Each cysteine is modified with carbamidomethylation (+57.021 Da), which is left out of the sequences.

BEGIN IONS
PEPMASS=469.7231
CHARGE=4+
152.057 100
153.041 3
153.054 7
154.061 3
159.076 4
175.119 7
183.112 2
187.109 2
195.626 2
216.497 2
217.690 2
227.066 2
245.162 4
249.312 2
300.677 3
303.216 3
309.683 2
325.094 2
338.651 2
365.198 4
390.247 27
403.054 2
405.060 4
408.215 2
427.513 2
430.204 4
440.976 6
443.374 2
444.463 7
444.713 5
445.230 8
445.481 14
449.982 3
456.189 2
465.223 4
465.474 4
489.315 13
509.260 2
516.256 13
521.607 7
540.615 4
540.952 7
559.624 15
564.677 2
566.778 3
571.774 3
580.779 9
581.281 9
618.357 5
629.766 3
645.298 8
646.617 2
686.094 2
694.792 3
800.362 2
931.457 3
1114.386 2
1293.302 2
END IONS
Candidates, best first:
- TGGHRPQIS(ph)DEEVSKR (99%)
PTMs: phosphorylation on S9
Formula: C73H123N26O30P
Mass error: -0.2 ppm
Explained intensity: 46%
Observed mass: 1874.863 Da
Order not shown by the fragments: G3-R5, P6-E11
Marked peaks: 175.119 y1, 303.216 y2, 390.247 y3, 195.626 y3++, 489.315 y4, 245.162 y4++, 618.357 y5, 309.683 y5++, 430.204 y14++++, 444.463 y15++++, 159.076 b2, 509.260 b5, 629.766 b11++, 300.677 y5-H2O++, 365.198 y6-H2O++, 931.457 y8-H3PO4, 516.256 b10-H3PO4++, 580.779 b11-H3PO4++, 645.298 b12-H3PO4++, 445.230 precursor-H3PO4++++, 465.223 precursor-H2O++++, 465.474 precursor-NH3++++, 408.215 internal GGHR, 444.713 y15++++ M+1, 445.481 precursor-H3PO4++++ M+1, 581.281 b11-H3PO4++ M+1

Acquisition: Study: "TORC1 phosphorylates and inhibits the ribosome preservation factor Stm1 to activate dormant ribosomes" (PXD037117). Organisms in this study: Saccharomyces cerevisiae and Homo sapiens. Conditions of this sample: extract: phosphopeptides (Fe(III)-IMAC enrichment). Data acquired on Orbitrap Fusion Lumos.